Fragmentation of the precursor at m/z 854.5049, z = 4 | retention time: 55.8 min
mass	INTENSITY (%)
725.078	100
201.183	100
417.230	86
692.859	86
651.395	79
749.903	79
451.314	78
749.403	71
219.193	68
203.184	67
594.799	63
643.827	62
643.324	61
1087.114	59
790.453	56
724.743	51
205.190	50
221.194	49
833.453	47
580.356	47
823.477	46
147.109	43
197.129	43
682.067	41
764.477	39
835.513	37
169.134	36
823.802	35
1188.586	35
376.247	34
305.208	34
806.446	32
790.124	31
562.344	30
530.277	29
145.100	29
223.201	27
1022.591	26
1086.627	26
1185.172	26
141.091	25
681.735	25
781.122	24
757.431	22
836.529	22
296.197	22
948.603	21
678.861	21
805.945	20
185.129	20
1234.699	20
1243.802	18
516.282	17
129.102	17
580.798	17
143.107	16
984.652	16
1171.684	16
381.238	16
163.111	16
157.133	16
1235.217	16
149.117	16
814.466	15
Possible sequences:
  [+304.2054]-AWRDPEEPVLLK[+304.2054]EPVVLALAEK[+304.2054]: 99%
Chemical formula: C137[13C]21H260N37[15N]3O42
Monoisotopic mass: 3414.0054 Da
Error: -4.4 ppm
Intensity explained: 61%
Bond coverage: 17 of 21
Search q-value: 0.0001
Observed mass: 3413.990 Da
Order taken from the database: W2-D4, P5-E6, P14-V15
Peak identities: 157.133 -> int LA-28 | 169.134 -> int PV-28 | 185.129 -> int LA | 197.129 -> int PV | 296.197 -> int PVV | 376.247 -> b1 | 417.230 -> b4^2 | 451.314 -> y1 | 530.277 -> b6^2 | 562.344 -> y2-18 | 580.356 -> y2 | 594.799 -> b7^2 | 643.324 -> b8^2 | 643.827 -> b8^2 M+1 | 651.395 -> y3 | 681.735 -> b12^3 | 682.067 -> b12^3 M+1 | 692.859 -> b9^2 | 724.743 -> b13^3 | 725.078 -> b13^3 M+1 | 749.403 -> b10^2 | 749.903 -> b10^2 M+1 | 764.477 -> y4 | 790.124 -> b15^3 | 790.453 -> b15^3 M+1 | 805.945 -> b11^2 | 806.446 -> b11^2 M+1 | 833.453 -> b4 | 835.513 -> y5 | 948.603 -> y6 | 1086.627 -> b13^2 | 1188.586 -> b7 | 1243.802 -> y9

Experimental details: The sample analysed here came from Capra hircus. The sample: strain: Anhui white goat; material: ovary; itraq mix: prepubertal and pubertal ovaries. The digest was prepared with trypsin. The peptides were measured on Q Exactive HF.